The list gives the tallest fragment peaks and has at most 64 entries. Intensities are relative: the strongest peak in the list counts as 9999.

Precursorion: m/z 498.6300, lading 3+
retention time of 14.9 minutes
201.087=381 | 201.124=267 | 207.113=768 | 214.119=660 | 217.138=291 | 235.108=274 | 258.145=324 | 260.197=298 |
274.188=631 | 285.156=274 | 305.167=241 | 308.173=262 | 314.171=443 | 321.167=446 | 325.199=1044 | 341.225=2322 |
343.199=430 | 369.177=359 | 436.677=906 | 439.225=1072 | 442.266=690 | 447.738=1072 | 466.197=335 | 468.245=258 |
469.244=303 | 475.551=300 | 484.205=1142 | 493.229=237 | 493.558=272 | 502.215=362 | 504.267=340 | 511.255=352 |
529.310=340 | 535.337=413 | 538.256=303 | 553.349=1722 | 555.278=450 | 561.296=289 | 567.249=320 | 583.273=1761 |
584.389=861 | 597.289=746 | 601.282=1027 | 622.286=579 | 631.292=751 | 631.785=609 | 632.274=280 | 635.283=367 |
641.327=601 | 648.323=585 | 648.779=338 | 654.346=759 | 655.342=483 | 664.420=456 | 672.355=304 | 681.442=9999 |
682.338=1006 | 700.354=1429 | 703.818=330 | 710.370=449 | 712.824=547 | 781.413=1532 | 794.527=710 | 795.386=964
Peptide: EEKDVVIPARPLK
ID confidence: 0.99
Modified residues: none
Error: +4.6 ppm
Backbone bonds with an ion: 6 of 12
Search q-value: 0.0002
Observed mass: 1492.868 Da
Fragment ions:
y2 +LK: 260.197
y5 +ARP: 584.389
y6 +P: 681.442
y6^2: 341.225
y7 +I: 794.527
b4: 502.215
b5 +V: 601.282
b6 +V: 700.354
y6-NH3: 664.420
b3-H2O: 369.177
b4-H2O: 484.205
b5-H2O: 583.273
b6-H2O: 682.338
a6: 672.355
internal-EK: 258.145
internal-DVV: 314.171
internal-PAR: 325.199
internal-KDV: 343.199
internal-KDVV: 442.266
internal-PARPL: 535.337

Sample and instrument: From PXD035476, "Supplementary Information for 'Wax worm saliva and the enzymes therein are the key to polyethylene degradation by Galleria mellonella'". The biological material was derived from Galleria mellonella. Sample details: material: saliva; time: larva; medium: beeswax. Enzymatic digestion was performed using trypsin. Acquired on Q Exactive HF.